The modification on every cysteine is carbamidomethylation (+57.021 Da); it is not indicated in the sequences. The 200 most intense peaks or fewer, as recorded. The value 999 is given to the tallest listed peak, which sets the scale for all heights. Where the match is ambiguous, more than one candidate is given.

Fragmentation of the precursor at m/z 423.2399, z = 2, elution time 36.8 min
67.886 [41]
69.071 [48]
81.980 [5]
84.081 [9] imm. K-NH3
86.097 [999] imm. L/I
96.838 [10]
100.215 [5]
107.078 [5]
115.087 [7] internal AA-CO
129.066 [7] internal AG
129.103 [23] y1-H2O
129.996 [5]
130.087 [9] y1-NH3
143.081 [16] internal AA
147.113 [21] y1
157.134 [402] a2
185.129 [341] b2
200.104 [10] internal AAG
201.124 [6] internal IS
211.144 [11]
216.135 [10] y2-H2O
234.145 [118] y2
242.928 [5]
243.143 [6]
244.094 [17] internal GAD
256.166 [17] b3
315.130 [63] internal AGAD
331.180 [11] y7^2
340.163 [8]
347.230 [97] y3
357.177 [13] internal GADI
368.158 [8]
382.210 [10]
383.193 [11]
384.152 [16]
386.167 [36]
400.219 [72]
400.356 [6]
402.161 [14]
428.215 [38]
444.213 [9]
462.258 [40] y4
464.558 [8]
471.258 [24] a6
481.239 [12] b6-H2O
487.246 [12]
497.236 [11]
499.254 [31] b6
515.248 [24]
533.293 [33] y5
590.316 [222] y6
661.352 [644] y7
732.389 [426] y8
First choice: IAAGADISK
Est. probability: 0.99
Chemical formula: C36H64N10O13 | Monoisotopic mass: 844.4654 Da | Mass error: -0.2 ppm | Intensity explained: 90% | Backbone bonds with an ion: 8 of 8 | Order taken from the database: none

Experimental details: The biological material was derived from Salmonella enterica subsp. enterica serovar Typhimurium str. 14028S. The study examines how Salmonella Typhimurium adapts its proteome to growth outside the host, combining nutrient-rich (LB) or minimal (PCN) medium with growth temperatures from 8 °C to 37 °C. Whole-cell lysates of wild-type cultures at late-log phase were analysed by label-free quantification, with three biological replicates per condition. Each lower temperature was compared with 37 °C in the same medium. Conditions of this sample: strain: 14028s (NCTC 12023); genotype: wild type; material: whole cell lysate; treatment: growth temperature 20 °C; medium: LB medium. Protein cleavage by trypsin. Analysis was carried out on Q Exactive.